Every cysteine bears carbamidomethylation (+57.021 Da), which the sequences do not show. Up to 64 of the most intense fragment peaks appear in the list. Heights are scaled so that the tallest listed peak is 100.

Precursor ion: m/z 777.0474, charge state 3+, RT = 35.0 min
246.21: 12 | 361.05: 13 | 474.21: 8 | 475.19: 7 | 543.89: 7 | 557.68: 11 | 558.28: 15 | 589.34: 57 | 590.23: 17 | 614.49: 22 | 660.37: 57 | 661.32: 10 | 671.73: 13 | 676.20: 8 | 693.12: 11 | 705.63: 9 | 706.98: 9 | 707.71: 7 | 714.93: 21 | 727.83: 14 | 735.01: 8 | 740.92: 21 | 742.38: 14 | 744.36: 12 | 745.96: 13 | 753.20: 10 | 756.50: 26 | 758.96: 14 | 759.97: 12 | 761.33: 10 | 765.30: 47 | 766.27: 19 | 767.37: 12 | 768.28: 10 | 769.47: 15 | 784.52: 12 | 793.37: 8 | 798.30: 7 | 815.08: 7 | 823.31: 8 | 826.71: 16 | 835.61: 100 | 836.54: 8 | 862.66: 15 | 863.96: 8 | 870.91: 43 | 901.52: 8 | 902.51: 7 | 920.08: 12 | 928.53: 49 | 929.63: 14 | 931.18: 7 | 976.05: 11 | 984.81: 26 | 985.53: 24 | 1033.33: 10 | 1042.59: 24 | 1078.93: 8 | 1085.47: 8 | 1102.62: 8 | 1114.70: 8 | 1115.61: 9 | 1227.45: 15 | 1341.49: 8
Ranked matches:
- QVNESN(+0.98)AAIDAINSQIADLDAR (40%)
- QVN(+0.98)ESNAAIDAINSQIADLDAR (30%)
- Q(+0.98)VNESNAAIDAINSQIADLDAR (25%)
The doubt is over which residue is modified.
Peak annotations (best match):
246.21	y2
474.21	y4
558.28	b5
589.34	y5
590.23	y5 isotope
614.49	b12 2+
660.37	y6
661.32	y6 isotope
714.93	b14 2+
744.36	b7
784.52	y15-H2O 2+
793.37	y15 2+
798.30	b8-NH3
835.61	b16 2+
870.91	b17 2+
901.52	y8
928.53	b18 2+ or b9
976.05	b19-H2O 2+
1042.59	b20 2+ or y20-H2O 2+
1102.62	y10

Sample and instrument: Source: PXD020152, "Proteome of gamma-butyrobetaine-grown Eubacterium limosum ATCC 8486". Organism of origin: Eubacterium limosum. Conditions of this sample: strain: ATCC 8486; genome: CP019962.1; material: cells; treatment: gamma-butyrobetaine as growth substrate; dose: 50 mM; medium: defined anaerobic low salt medium. Protein digestion was performed with trypsin. The mass spectrometer used for acquisition was Orbitrap Fusion. Fragments were measured at unit resolution, so match them within 0.5 m/z.